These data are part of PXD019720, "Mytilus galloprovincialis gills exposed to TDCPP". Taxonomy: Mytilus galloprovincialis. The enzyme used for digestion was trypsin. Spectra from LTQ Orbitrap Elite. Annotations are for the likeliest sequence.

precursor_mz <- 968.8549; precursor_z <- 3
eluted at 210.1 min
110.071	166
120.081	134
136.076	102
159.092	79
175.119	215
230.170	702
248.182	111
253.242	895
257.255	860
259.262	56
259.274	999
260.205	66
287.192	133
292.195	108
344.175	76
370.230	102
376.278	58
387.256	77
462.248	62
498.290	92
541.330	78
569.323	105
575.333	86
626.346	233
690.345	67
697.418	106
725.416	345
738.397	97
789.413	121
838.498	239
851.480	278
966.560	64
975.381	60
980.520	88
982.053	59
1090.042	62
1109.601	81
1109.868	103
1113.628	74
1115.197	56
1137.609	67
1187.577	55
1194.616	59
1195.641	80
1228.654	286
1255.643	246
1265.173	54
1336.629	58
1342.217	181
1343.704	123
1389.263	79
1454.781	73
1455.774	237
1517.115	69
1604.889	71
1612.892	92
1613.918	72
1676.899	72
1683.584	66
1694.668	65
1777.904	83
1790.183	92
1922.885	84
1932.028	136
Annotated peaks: 175.119 y1 +R; 462.248 y3 +TW; 575.333 y4 +I; 738.397 y5 +Y; 851.480 y6 +L; 980.520 y7 +E; 1255.643 y9 +FQ; 1612.892 y10 +K[TMT6plex]; 1932.028 y13 +GFD; 287.192 b1 +[TMT6plex]-G; 690.345 b6; 789.413 b7 +V; 344.175 y2-NH3; 370.230 b2-CH4SO; 498.290 b4-CH4SO; 569.323 b5-CH4SO; 626.346 b6-CH4SO; 725.416 b7-CH4SO; 838.498 b8-CH4SO; 966.560 b10-CH4SO; 1113.628 b11-CH4SO; 1228.654 b12-CH4SO; 120.081 immonium F; 136.076 immonium Y; 159.092 immonium W; 230.170 tag ion
Peptide: [TMT6plex]-GM[Oxidation]AGAGVLAGFDK[TMT6plex]FQELYITWR [99%]
Modified residues: a TMT 6/10/11-plex tag on the N-terminus, oxidation on M2 and a TMT 6/10/11-plex tag on K13; Monoisotopic mass: 2903.5410 Da; Mass error: +0.7 ppm; Matched intensity: 43%; Protein match: ADP/ATP translocase (MGAL_10B012675, A0A8B6GV47); Position in protein: 277-298; Taxon: Mytilus galloprovincialis; Residues the ladder does not order: M2-G6, L8-A9, G10-D12, F14-Q15, T20-W21